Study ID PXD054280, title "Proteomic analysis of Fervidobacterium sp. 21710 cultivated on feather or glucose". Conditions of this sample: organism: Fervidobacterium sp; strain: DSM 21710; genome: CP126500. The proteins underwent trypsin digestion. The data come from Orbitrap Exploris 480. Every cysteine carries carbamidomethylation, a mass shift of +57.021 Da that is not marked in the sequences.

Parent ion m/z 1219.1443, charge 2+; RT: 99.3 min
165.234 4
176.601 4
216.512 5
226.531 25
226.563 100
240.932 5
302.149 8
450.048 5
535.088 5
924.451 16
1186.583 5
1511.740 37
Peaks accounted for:
924.451 → y_7
1186.583 → y_9 +YV
1511.740 → y_12 +PVE
302.149 → internal GPF
Best candidate: EIVGLGPFIPVEYVPDQYVRF 60% / something else 40%
Precursor neutral mass: 2436.274 Da